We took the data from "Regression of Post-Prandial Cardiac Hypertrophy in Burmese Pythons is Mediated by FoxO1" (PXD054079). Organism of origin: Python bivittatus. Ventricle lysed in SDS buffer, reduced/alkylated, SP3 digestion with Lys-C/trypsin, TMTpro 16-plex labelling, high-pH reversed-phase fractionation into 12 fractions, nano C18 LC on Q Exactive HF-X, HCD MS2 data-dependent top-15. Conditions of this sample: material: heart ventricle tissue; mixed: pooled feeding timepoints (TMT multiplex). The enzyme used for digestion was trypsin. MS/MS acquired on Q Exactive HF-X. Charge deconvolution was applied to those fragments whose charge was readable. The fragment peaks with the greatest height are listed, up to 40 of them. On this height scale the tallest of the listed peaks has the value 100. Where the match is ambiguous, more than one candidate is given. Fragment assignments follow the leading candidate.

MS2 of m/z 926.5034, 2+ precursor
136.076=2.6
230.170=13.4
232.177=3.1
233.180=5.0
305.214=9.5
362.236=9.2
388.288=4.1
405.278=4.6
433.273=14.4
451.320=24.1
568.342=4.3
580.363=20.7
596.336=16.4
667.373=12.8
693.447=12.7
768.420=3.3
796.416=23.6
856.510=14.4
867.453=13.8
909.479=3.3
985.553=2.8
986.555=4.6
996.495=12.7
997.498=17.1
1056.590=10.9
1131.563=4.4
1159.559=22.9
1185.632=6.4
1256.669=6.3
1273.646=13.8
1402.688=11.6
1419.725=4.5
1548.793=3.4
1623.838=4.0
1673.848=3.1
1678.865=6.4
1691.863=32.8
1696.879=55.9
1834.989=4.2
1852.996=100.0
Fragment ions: 136.076 (Y immonium) | 305.214 (tag ion) | 362.236 (b(1)) | 405.278 (a(2)) | 433.273 (b(2)) | 451.320 (y(1)) | 568.342 (a(3)) | 580.363 (y(2)) | 596.336 (b(3)) | 667.373 (b(4)) | 693.447 (y(3)) | 768.420 (a(5)) | 796.416 (b(5)) | 856.510 (y(4)) | 867.453 (b(6)) | 985.553 (y(5)) | 996.495 (b(7)) | 1056.590 (y(6)) | 1131.563 (a(8)) | 1159.559 (b(8)) | 1185.632 (y(7)) | 1256.669 (y(8)) | 1419.725 (y(9))
Top candidate: (+304.21)-GAYAEAEYIEK(+304.21) - 99%
Formula: C72[13C]14H132N14[15N]4O26
Calculated mass: 1850.9911 Da
Share of listed intensity explained: 47%
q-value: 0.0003
Protein: Propionyl-CoA carboxylase beta chain, mitochondrial (PCCB, A0A9F2QA25)
Position in protein: 477-487
Organism: Python bivittatus
Residues the ladder does not order: none